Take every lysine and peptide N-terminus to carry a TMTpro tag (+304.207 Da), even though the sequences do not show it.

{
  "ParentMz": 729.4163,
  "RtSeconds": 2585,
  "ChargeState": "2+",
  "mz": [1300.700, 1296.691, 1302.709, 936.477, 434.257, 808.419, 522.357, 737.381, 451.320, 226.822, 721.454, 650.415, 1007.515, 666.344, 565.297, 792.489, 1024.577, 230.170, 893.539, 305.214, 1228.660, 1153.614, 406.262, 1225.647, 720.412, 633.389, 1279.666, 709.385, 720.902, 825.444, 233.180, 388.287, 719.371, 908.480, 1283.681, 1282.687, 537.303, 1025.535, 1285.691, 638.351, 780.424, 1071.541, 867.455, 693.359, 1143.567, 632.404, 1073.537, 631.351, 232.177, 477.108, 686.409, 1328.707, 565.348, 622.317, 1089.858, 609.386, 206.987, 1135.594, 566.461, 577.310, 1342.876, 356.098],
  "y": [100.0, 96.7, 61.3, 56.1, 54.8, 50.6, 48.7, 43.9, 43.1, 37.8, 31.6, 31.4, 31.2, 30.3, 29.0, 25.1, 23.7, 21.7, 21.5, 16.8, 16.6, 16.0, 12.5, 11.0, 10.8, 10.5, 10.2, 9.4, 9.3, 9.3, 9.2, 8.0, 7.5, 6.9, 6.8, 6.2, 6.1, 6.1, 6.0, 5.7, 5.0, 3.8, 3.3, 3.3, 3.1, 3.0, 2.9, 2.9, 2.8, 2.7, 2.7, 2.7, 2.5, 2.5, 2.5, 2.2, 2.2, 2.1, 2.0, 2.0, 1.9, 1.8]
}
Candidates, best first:
1. EMTAAQAK (firm)
Mods: only the fixed ones; Monoisotopic mass: 1456.8205 Da; Mass error: -1.7 ppm; Share of listed intensity explained: 57%; Bonds covered: 7 of 7; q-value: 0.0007; Protein's organism: Bdellovibrio bacteriovorus; Observed mass: 1456.818 Da; Order not fixed by the main ion series: none
Identified fragments: 451.32 (y1) | 522.36 (y2) | 650.42 (y3) | 721.45 (y4) | 792.49 (y5) | 893.54 (y6) | 1024.58 (y7) | 434.26 (b1) | 565.30 (b2) | 666.34 (b3) | 737.38 (b4) | 808.42 (b5) | 936.48 (b6) | 1007.52 (b7) | 632.40 (y3-H2O) | 633.39 (y3-NH3) | 719.37 (b4-H2O) | 406.26 (a1) | 537.30 (a2) | 638.35 (a3) | 709.39 (a4) | 780.42 (a5) | 908.48 (a6) | 720.41 (precursor-H2O^2) | 720.90 (precursor-NH3^2) | 305.21 (intact tag)

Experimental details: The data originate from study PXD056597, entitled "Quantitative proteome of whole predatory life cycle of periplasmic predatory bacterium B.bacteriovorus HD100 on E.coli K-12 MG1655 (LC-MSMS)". Taxon: Bdellovibrio bacteriovorus HD100. Experimental condition: strain: HD100 and K-12 MG1655; material: cell pellet; genotype: wild type; medium: Ca/HEPES buffer. Proteolysis was carried out with trypsin. Acquisition was done on Orbitrap Fusion Lumos.